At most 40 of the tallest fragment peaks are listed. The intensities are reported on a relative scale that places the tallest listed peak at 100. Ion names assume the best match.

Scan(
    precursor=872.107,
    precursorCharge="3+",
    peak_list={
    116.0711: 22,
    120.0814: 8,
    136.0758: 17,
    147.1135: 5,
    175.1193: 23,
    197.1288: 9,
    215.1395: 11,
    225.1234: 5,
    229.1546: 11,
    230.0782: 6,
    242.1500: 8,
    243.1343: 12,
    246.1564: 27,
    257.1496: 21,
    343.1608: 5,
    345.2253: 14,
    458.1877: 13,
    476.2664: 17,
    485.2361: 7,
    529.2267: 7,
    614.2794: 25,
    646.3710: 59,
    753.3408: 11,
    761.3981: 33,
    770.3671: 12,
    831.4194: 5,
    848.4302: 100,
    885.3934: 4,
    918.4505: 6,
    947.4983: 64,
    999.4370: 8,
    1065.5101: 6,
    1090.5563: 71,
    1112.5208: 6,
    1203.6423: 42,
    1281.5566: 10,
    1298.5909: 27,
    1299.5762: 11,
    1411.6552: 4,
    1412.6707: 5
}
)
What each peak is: y(1) (175.1193), y(2) (246.1564), y(3) (345.2253), y(4) (476.2664), y(6) (646.3710), y(7) (761.3981), y(8) (848.4302), y(9) (947.4983), y(10) (1090.5563), y(11) (1203.6423), b(2) (243.1343), b(4) (485.2361), b(5) (614.2794), b(7) (770.3671), b(8) (885.3934), b(9) (999.4370), b(10) (1112.5208), b(12) (1298.5909), b(2)-H2O (225.1234), b(7)-NH3 (753.3408), b(12)-NH3 (1281.5566), a(2) (215.1395), int LE[+14.0157]-CO (229.1546), int DN (230.0782), int LE[+14.0157] (257.1496), int DNI (343.1608), int DNID (458.1877)
Possible sequences:
#1 IENQEGVDNIDAILE[+14.0157]VSDGLMVAR: 0.90
Modifications: methylation on E15
Elemental formula: C110H184N30O41S
Monoisotopic mass: 2613.2956 Da
Intensity explained: 85%
Backbone bonds with an ion: 18 of 23
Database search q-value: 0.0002
Source protein: Pyruvate kinase (pyk, P80885)
Location: 221-244
Organism: Bacillus subtilis
Observed mass: 2613.299 Da

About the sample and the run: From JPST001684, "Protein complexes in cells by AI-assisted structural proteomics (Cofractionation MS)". organism=Bacillus subtilis subsp. subtilis str. 168. The sample: strain: 168. The digestion used trypsin. What were the spectra measured on? Q Exactive.